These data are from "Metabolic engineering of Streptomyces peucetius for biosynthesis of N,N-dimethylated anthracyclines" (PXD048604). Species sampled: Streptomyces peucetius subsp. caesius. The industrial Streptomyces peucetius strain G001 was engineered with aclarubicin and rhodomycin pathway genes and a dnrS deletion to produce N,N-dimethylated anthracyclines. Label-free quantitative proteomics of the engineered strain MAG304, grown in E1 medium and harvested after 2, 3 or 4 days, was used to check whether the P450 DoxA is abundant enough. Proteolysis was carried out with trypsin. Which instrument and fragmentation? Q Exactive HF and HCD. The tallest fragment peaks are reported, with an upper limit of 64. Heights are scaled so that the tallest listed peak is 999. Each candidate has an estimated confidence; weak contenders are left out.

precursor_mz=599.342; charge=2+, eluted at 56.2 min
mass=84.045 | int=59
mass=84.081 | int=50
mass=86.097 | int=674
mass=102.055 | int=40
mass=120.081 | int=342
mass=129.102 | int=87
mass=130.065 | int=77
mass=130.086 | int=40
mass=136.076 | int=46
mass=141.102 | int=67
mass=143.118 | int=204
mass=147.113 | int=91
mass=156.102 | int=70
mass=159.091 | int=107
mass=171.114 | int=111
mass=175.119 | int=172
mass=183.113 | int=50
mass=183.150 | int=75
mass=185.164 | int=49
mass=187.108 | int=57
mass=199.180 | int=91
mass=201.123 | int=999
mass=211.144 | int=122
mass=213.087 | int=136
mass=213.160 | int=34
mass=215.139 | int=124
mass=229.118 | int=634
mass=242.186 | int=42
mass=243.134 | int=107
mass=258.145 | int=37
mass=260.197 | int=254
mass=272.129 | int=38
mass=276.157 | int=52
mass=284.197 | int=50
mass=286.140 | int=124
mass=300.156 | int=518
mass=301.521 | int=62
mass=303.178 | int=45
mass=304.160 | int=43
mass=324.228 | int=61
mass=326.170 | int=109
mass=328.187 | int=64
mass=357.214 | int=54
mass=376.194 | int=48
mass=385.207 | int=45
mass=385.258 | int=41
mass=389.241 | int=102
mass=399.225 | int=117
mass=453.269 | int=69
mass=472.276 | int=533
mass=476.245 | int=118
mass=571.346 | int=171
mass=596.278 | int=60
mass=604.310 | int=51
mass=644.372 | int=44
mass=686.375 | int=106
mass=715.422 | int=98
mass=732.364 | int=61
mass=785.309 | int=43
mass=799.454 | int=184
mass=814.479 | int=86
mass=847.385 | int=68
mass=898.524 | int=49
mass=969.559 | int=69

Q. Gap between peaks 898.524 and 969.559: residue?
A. The residue mass of alanine (A) is 71.037, which matches the gap of 71.035.

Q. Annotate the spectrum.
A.
ion	m/z
y1 +K	147.113
y2 +L	260.197
y4 +PD	472.276
y5 +V	571.346
y6 +D	686.375
y7 +L	799.454
y8 +V	898.524
y9 +A	969.559
b2 +DI	229.118
b3 +A	300.156
b4 +V	399.225
y1-H2O	129.102
y1-NH3	130.086
y2-H2O	242.186
y3-H2O	357.214
a2	201.123
int. AV-CO	143.118
int. AV	171.114
int. VL-CO	185.164
int. PD	213.087
int. VL	213.160
int. IAV	284.197
int. PDL	326.170
int. VLD	328.187
immonium K-NH3	84.081
immonium L/I	86.097

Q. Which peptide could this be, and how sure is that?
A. DIAVLDVPDLK (prob. 99%)

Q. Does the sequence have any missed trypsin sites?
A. There are none.

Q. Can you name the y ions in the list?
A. y1, y2, y4, y5, y6, y7, y8 and y9.

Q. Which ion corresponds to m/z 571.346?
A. m/z 571.346, ion y5, the last 5 residues (VPDLK), charge 1+.